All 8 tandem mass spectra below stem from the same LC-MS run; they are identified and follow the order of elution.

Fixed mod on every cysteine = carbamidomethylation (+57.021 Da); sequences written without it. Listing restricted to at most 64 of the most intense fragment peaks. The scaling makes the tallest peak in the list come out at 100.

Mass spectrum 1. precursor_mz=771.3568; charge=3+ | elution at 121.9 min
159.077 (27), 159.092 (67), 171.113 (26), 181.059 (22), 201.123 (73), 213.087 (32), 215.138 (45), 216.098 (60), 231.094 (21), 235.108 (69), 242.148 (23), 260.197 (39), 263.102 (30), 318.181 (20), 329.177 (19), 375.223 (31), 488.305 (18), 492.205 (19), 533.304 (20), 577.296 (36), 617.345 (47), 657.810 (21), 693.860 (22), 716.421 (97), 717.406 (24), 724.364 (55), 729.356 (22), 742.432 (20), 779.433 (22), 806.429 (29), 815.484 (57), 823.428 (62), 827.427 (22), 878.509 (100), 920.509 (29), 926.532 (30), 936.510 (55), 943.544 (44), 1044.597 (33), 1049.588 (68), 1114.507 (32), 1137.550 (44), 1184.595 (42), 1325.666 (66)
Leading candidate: DFNDSSQDPDFTQVVELDLK
ID confidence: probable
Modified residues: none
Formula: C100H150N24O39
Precursor error: -0.3 ppm
Explained intensity: 29%
Measured neutral mass: 2311.049 Da
Fragment annotation:
159.077 27 ?
159.092 67 ?
171.113 26 ?
181.059 22 ?
201.123 73 ?
213.087 32 ?
215.138 45 ?
216.098 60 ?
231.094 21 ?
235.108 69 a2
242.148 23 ?
260.197 39 y2
263.102 30 b2
318.181 20 ?
329.177 19 ?
375.223 31 y3
488.305 18 y4
492.205 19 int. DFTQ
533.304 20 ?
577.296 36 ?
617.345 47 y5
657.810 21 ?
693.860 22 y12-NH3++
716.421 97 y6
717.406 24 ?
724.364 55 ?
729.356 22 ?
742.432 20 ?
779.433 22 ?
806.429 29 ?
815.484 57 y7
823.428 62 ?
827.427 22 ?
878.509 100 ?
920.509 29 ?
926.532 30 ?
936.510 55 ?
943.544 44 y8
1044.597 33 y9
1049.588 68 ?
1114.507 32 ?
1137.550 44 ?
1184.595 42 ?
1325.666 66 ?

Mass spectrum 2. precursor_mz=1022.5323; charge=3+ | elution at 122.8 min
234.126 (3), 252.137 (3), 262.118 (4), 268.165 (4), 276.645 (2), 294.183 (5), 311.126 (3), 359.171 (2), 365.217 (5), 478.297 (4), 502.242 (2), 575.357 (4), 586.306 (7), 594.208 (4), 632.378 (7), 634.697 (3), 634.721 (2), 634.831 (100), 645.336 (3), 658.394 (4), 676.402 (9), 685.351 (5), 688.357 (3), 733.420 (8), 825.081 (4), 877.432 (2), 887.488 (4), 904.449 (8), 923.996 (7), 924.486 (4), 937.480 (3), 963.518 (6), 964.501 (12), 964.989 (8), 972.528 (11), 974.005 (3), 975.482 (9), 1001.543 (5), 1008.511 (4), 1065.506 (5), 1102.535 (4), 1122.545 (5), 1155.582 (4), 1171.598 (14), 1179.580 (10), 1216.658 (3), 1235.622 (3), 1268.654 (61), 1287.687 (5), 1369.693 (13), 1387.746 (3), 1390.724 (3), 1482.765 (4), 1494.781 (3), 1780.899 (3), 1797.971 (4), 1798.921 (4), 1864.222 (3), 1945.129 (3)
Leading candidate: NFSGSASTSLLGPPPGLLTPPVATDLSQNAR
ID confidence: probable
Modified residues: none
Formula: C134H217N37O45
Precursor error: -2.6 ppm
Explained intensity: 64%
Measured neutral mass: 3064.575 Da
Fragment annotation:
234.126 3 a2
252.137 3 ?
262.118 4 b2
268.165 4 int. LGP
276.645 2 ?
294.183 5 int. PPV
311.126 3 ?
359.171 2 ?
365.217 5 int. LGPP
478.297 4 int. PPGLL
502.242 2 ?
575.357 4 ?
586.306 7 y11++
594.208 4 ?
632.378 7 ?
634.697 3 ?
634.721 2 ?
634.831 100 y12++
645.336 3 ?
658.394 4 ?
676.402 9 ?
685.351 5 y13++
688.357 3 ?
733.420 8 ?
825.081 4 ?
877.432 2 ?
887.488 4 ?
904.449 8 y8
923.996 7 y18++
924.486 4 ?
937.480 3 ?
963.518 6 y19-H2O++
964.501 12 ?
964.989 8 ?
972.528 11 y19++
974.005 3 ?
975.482 9 y9
1001.543 5 ?
1008.511 4 ?
1065.506 5 b11
1102.535 4 ?
1122.545 5 b12
1155.582 4 ?
1171.598 14 y11
1179.580 10 ?
1216.658 3 ?
1235.622 3 ?
1268.654 61 y12
1287.687 5 ?
1369.693 13 y13
1387.746 3 ?
1390.724 3 ?
1482.765 4 y14
1494.781 3 ?
1780.899 3 b19-NH3
1797.971 4 b19
1798.921 4 ?
1864.222 3 ?
1945.129 3 ?

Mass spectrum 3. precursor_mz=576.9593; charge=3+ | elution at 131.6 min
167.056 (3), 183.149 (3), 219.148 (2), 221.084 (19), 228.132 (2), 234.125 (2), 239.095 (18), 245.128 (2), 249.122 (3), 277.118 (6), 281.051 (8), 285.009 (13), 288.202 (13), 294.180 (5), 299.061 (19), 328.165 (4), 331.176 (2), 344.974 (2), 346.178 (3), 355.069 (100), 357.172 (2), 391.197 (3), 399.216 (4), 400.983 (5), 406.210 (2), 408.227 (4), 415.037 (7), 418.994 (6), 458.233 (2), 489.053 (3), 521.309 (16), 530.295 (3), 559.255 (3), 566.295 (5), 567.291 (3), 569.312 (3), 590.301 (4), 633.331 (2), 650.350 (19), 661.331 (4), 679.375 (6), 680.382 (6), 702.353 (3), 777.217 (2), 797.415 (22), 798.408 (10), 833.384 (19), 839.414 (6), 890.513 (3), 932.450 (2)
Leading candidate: MPFTLAGDVFELNFK
ID confidence: confident
Modified residues: none
Formula: C82H121N17O22S
Precursor error: -1.9 ppm
Explained intensity: 28%
Measured neutral mass: 1727.856 Da
Fragment annotation:
167.056 3 ?
183.149 3 ?
219.148 2 ?
221.084 19 ?
228.132 2 ?
234.125 2 ?
239.095 18 ?
245.128 2 ?
249.122 3 ?
277.118 6 ?
281.051 8 ?
285.009 13 ?
288.202 13 ?
294.180 5 y2
299.061 19 ?
328.165 4 int. PFT-H2O
331.176 2 ?
344.974 2 ?
346.178 3 int. PFT
355.069 100 ?
357.172 2 ?
391.197 3 y3-NH3
399.216 4 y6++
400.983 5 ?
406.210 2 ?
408.227 4 y3
415.037 7 ?
418.994 6 ?
458.233 2 ?
489.053 3 ?
521.309 16 y4
530.295 3 int. PFTLA
559.255 3 ?
566.295 5 ?
567.291 3 ?
569.312 3 ?
590.301 4 b5
633.331 2 y5-NH3
650.350 19 y5
661.331 4 b6
679.375 6 ?
680.382 6 ?
702.353 3 ?
777.217 2 ?
797.415 22 y6
798.408 10 ?
833.384 19 b8
839.414 6 ?
890.513 3 ?
932.450 2 b9

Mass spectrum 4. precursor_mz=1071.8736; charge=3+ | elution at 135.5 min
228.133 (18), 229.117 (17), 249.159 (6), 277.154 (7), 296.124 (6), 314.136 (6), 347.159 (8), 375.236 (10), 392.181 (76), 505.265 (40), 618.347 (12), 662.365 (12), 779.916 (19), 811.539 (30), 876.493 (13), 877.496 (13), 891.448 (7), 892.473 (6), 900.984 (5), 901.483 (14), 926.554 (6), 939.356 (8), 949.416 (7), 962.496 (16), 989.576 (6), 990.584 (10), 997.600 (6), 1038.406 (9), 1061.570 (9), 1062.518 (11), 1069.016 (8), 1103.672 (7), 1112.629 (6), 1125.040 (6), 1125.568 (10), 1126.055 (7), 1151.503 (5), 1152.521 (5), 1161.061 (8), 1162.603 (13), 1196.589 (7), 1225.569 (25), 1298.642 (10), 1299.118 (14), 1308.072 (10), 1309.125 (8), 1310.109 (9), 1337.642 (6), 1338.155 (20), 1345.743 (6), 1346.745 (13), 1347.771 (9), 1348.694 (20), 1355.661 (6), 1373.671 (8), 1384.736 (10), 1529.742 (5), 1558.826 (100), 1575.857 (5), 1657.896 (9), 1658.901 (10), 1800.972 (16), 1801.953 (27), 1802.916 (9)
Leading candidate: DLYLISQMDSDQFVPIWTVANMEEIKK
ID confidence: probable
Modified residues: none
Formula: C145H225N33O45S2
Precursor error: +6.7 ppm
Explained intensity: 45%
Protein match: La-related protein 4 isoform X2 (Larp4, A0A9J7JC52)
Measured neutral mass: 3212.599 Da
Fragment annotation:
228.133 18 ?
229.117 17 b2
249.159 6 int. LY-CO
277.154 7 int. LY
296.124 6 ?
314.136 6 ?
347.159 8 ?
375.236 10 ?
392.181 76 b3
505.265 40 b4
618.347 12 b5
662.365 12 ?
779.916 19 y13++
811.539 30 ?
876.493 13 ?
877.496 13 ?
891.448 7 y7
892.473 6 ?
900.984 5 ?
901.483 14 ?
926.554 6 ?
939.356 8 ?
949.416 7 ?
962.496 16 y8
989.576 6 ?
990.584 10 ?
997.600 6 ?
1038.406 9 ?
1061.570 9 y9
1062.518 11 ?
1069.016 8 ?
1103.672 7 ?
1112.629 6 ?
1125.040 6 ?
1125.568 10 y19++
1126.055 7 ?
1151.503 5 ?
1152.521 5 ?
1161.061 8 ?
1162.603 13 y10
1196.589 7 ?
1225.569 25 ?
1298.642 10 y22++
1299.118 14 ?
1308.072 10 ?
1309.125 8 ?
1310.109 9 ?
1337.642 6 ?
1338.155 20 ?
1345.743 6 ?
1346.745 13 ?
1347.771 9 ?
1348.694 20 y11
1355.661 6 ?
1373.671 8 ?
1384.736 10 ?
1529.742 5 ?
1558.826 100 y13
1575.857 5 ?
1657.896 9 y14
1658.901 10 y14 13C
1800.972 16 ?
1801.953 27 ?
1802.916 9 ?
Likely interfering peptide: NLNPEDIDQLITISGMVIR/2 at m/z 1071.06, with 228.133 -> b2 | 662.365 -> y6 | 876.493 -> y8 | 989.576 -> y9 | 1345.743 -> y12

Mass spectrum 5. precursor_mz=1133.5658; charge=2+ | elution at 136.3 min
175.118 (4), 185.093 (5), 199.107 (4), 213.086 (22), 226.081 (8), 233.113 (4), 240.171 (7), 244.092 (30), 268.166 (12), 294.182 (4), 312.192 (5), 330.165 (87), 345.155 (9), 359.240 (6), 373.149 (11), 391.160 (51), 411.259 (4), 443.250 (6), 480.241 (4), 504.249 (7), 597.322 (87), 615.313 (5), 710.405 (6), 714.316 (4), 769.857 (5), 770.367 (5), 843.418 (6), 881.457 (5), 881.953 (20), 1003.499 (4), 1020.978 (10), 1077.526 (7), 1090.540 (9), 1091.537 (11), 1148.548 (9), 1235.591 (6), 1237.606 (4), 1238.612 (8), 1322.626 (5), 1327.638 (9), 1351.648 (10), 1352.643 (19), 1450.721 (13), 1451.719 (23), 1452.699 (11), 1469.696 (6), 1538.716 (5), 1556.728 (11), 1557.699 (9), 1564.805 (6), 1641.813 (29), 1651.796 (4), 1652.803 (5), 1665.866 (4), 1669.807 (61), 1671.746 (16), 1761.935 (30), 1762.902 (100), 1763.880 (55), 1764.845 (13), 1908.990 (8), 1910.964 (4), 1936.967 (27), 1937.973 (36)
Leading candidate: TLREDVESFASSFSLPGLPDV
ID confidence: confident
Modified residues: none
Formula: C101H156N24O35
Precursor error: +0.2 ppm
Explained intensity: 43%
Measured neutral mass: 2265.117 Da
Fragment annotation:
175.118 4 ?
185.093 5 ?
199.107 4 ?
213.086 22 ?
226.081 8 ?
233.113 4 y2
240.171 7 ?
244.092 30 ?
268.166 12 int. LPG
294.182 4 ?
312.192 5 ?
330.165 87 y3
345.155 9 ?
359.240 6 ?
373.149 11 ?
391.160 51 ?
411.259 4 ?
443.250 6 y4
480.241 4 ?
504.249 7 ?
597.322 87 y6
615.313 5 b5
710.405 6 y7
714.316 4 ?
769.857 5 b14-H2O++
770.367 5 b14-NH3++
843.418 6 b7
881.457 5 ?
881.953 20 ?
1003.499 4 ?
1020.978 10 ?
1077.526 7 b9
1090.540 9 ?
1091.537 11 ?
1148.548 9 b10
1235.591 6 b11
1237.606 4 ?
1238.612 8 ?
1322.626 5 b12
1327.638 9 ?
1351.648 10 ?
1352.643 19 ?
1450.721 13 ?
1451.719 23 ?
1452.699 11 ?
1469.696 6 b13
1538.716 5 b14-H2O
1556.728 11 b14
1557.699 9 ?
1564.805 6 ?
1641.813 29 a15
1651.796 4 y16
1652.803 5 b15-NH3
1665.866 4 ?
1669.807 61 b15
1671.746 16 ?
1761.935 30 ?
1762.902 100 ?
1763.880 55 ?
1764.845 13 ?
1908.990 8 ?
1910.964 4 ?
1936.967 27 b18
1937.973 36 b18 13C
Likely interfering peptide: ENFIPTIVNFSAEEISDAIR/2 at m/z 1133.07, with 175.118 -> y1 | 244.092 -> b2 | 359.240 -> y3 | 391.160 -> b3 | 504.249 -> b4 | 1090.540 -> y10 | 1237.606 -> y11 | 1351.648 -> y12 | 1450.721 -> y13

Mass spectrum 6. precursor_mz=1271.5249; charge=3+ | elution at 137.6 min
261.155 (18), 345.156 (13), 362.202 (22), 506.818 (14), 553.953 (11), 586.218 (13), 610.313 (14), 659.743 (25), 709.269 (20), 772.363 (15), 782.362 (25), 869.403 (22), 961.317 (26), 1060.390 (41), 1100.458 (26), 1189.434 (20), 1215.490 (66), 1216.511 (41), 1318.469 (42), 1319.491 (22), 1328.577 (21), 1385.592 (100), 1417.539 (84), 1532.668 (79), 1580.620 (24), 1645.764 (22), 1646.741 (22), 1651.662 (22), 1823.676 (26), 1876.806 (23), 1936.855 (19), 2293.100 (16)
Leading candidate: MHADMMEDVEEVYAGDICALFGIDCASGDTFTNK
ID confidence: confident
Modified residues: only the fixed ones
Formula: C160H242N40O58S5
Precursor error: -7.6 ppm
Explained intensity: 83%
Protein match: Elongation factor G, mitochondrial (Gfm1, G3I518)
Measured neutral mass: 3811.553 Da
Fragment annotation:
261.155 18 y2
345.156 13 int. ICA
362.202 22 y3
506.818 14 ?
553.953 11 ?
586.218 13 b5
610.313 14 y5
659.743 25 b11++
709.269 20 b12++
772.363 15 ?
782.362 25 y7
869.403 22 y8
961.317 26 b8
1060.390 41 b9
1100.458 26 y10
1189.434 20 b10
1215.490 66 y11
1216.511 41 ?
1318.469 42 b11
1319.491 22 ?
1328.577 21 y12
1385.592 100 y13
1417.539 84 b12
1532.668 79 y14
1580.620 24 b13
1645.764 22 y15
1646.741 22 ?
1651.662 22 b14
1823.676 26 b16
1876.806 23 y17
1936.855 19 ?
2293.100 16 ?

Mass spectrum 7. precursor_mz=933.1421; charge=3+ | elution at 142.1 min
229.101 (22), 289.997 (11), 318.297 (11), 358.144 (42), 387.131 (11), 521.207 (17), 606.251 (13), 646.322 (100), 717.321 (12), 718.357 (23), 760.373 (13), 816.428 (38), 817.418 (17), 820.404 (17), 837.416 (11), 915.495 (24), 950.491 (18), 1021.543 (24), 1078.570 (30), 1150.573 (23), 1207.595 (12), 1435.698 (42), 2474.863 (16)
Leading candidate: YVFNLAELAELVPMEYVGIPECIK
ID confidence: probable
Modified residues: only the fixed ones
Formula: C130H201N27O37S2
Precursor error: -2.6 ppm
Explained intensity: 83%
Measured neutral mass: 2796.404 Da
Fragment annotation:
229.101 22 int. PM
289.997 11 ?
318.297 11 ?
358.144 42 int. PME
387.131 11 int. PEC
521.207 17 int. PMEY
606.251 13 ?
646.322 100 y5
717.321 12 ?
718.357 23 y12++
760.373 13 ?
816.428 38 y7
817.418 17 ?
820.404 17 b7-NH3
837.416 11 b7
915.495 24 y8
950.491 18 b8
1021.543 24 b9
1078.570 30 y9
1150.573 23 b10
1207.595 12 y10
1435.698 42 y12
2474.863 16 ?

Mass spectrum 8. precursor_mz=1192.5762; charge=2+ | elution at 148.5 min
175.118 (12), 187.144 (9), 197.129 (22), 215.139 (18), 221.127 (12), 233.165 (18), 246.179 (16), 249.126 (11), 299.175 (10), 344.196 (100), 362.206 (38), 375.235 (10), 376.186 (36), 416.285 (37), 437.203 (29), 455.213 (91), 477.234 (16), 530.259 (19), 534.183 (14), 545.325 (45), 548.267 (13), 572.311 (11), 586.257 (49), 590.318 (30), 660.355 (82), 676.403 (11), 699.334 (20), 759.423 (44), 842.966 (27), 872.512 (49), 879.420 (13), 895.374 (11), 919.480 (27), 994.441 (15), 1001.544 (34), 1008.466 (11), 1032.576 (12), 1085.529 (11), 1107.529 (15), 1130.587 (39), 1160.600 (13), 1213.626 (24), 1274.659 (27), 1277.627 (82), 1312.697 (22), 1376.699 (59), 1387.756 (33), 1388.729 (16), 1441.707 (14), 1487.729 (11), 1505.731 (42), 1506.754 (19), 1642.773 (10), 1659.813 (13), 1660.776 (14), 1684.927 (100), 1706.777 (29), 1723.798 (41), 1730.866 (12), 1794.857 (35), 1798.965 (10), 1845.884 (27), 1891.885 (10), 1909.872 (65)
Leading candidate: LTFIDMEGSGFSGDLESLRGPR
ID confidence: probable
Modified residues: none
Formula: C103H162N28O35S
Precursor error: -4.2 ppm
Explained intensity: 24%
Measured neutral mass: 2383.138 Da
Fragment annotation:
175.118 12 y1
187.144 9 a2
197.129 22 b2-H2O
215.139 18 b2
221.127 12 ?
233.165 18 ?
246.179 16 ?
249.126 11 ?
299.175 10 ?
344.196 100 b3-H2O
362.206 38 b3
375.235 10 ?
376.186 36 int. FID
416.285 37 ?
437.203 29 ?
455.213 91 ?
477.234 16 int. TFID
530.259 19 ?
534.183 14 ?
545.325 45 ?
548.267 13 ?
572.311 11 b5-H2O
586.257 49 ?
590.318 30 b5
660.355 82 ?
676.403 11 ?
699.334 20 ?
759.423 44 ?
842.966 27 ?
872.512 49 ?
879.420 13 ?
895.374 11 ?
919.480 27 ?
994.441 15 b9
1001.544 34 ?
1008.466 11 ?
1032.576 12 ?
1085.529 11 y20++
1107.529 15 ?
1130.587 39 ?
1160.600 13 ?
1213.626 24 ?
1274.659 27 ?
1277.627 82 ?
1312.697 22 ?
1376.699 59 ?
1387.756 33 ?
1388.729 16 ?
1441.707 14 ?
1487.729 11 ?
1505.731 42 ?
1506.754 19 ?
1642.773 10 ?
1659.813 13 ?
1660.776 14 ?
1684.927 100 ?
1706.777 29 ?
1723.798 41 ?
1730.866 12 ?
1794.857 35 y17
1798.965 10 ?
1845.884 27 ?
1891.885 10 y18-H2O
1909.872 65 y18

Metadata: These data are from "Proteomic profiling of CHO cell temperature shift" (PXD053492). The sample under study is from Cricetulus griseus. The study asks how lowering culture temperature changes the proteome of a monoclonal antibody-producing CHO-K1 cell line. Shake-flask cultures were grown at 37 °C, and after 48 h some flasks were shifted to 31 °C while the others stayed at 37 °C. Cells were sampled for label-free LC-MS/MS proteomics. Conditions of this sample: strain: CHO-K1 (monoclonal antibody producing); material: cells; medium: SFM-II; treatment: 37 °C (no shift). Proteolysis: trypsin. Instrument = Orbitrap Eclipse; fragmentation = HCD.